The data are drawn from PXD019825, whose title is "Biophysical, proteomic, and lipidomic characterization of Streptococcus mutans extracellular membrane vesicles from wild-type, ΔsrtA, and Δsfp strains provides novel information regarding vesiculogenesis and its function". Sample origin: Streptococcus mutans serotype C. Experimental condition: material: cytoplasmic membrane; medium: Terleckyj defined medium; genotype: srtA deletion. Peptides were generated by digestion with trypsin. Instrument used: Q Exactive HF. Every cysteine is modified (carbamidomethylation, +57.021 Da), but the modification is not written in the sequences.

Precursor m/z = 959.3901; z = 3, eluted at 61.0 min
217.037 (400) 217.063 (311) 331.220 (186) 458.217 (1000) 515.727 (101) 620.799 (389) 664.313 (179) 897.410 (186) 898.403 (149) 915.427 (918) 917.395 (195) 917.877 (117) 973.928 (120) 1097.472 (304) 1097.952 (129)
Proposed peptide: EGYGEM(ox)SCISCCVSPLDPENEDRR
How sure: 90%
Mods: oxidation on M6
Calculated monoisotopic mass: 2875.1517 Da
Precursor mass error: -1.1 ppm
Backbone bonds with an ion: 8 of 23
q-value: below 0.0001
From protein: Formate acetyltransferase (pfl, Q59934)
Location: 403-426
Species: Streptococcus mutans
Measured neutral mass: 2875.148 Da
Residues the ladder does not order: E1-M6, S7-C8, S10-V13, P15-L16, P18-D22
Fragment annotation: 331.220 y2, 458.217 y7^2+, 515.727 y8^2+, 620.799 y10^2+, 664.313 y11^2+, 897.410 y7-H2O, 898.403 y7-NH3, 915.427 y7, 917.395 y15^2+, 973.928 y16^2+, 1097.472 y18^2+